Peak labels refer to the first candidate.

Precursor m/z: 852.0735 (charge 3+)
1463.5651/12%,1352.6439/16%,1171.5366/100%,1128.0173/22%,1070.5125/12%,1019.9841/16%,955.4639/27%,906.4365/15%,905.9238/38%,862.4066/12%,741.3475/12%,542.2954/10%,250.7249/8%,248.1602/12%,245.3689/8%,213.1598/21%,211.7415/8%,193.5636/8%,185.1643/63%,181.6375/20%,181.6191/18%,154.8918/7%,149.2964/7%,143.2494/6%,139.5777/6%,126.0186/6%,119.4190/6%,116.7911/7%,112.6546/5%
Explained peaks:
* 248.16 = y2+
* 1352.64 = y12+
* 741.35 = y13++
* 862.41 = y15++
* 905.92 = y16++
* 955.46 = y17++
* 1019.98 = y18++
* 1070.51 = y19++
* 1128.02 = y20++
* 1171.54 = y21++
* 213.16 = b2+
* 185.16 = a2+
Interpretation: LVSDTEVSELETNDRFVGGEETK - good
Mods: none
Calculated mass: 2553.2082 Da
Precursor error: -3.7 ppm
Explained intensity: 69%
Measured neutral mass: 2553.199 Da

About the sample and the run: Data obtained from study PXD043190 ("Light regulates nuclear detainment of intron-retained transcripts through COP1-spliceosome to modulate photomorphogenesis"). Sample from Arabidopsis thaliana. Sample conditions: genotype: DCS2 overexpression (YFP tag); treatment: immunoprecipitation bait DCS2 (YFP tag). Proteolytic enzyme: trypsin. Fragmentation was carried out by HCD, with Orbitrap Fusion as the instrument.